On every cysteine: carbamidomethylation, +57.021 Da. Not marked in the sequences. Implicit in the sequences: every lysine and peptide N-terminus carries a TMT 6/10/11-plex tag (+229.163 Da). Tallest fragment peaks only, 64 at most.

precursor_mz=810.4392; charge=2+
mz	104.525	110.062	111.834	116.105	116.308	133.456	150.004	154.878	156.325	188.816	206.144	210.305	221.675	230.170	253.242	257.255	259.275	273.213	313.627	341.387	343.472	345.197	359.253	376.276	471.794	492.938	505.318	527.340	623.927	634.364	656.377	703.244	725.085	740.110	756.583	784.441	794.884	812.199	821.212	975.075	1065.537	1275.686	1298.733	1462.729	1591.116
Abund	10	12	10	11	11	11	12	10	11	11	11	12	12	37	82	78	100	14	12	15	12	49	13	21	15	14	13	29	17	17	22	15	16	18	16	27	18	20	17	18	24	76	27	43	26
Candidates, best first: {"DPLTQMAEEK": "99%"}
Formula: C64[13C]8H120N14[15N]2O23S; Precursor mass error: -0.2 ppm; Bond coverage: 7 of 9; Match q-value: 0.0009; Protein: Septin 7 (MGAL_10B012631, A0A8B6EAT0); Position in protein: 478-487; Taxon: Mytilus galloprovincialis; Neutral mass: 1618.864 Da
Peak assignments: 1275.686: y9, 345.197: b1, 230.170: whole tag, 527.340: a3, 784.441: b5, 1065.537: y7, 656.377: b4, 376.276: y1, 634.364: y3, 505.318: y2, 359.253: y1-NH3

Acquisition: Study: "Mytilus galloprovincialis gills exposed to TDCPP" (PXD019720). The sample analysed here came from Mytilus galloprovincialis. The sample: run type: fraction series; material: gills; mixed conditions: control, solvent control (acetone) and TDCPP 10 µg/L at 7 and 28 days; extract: high pH reversed-phase peptide fraction; fraction: fraction 3. Protease used: trypsin. Which instrument? LTQ Orbitrap Elite.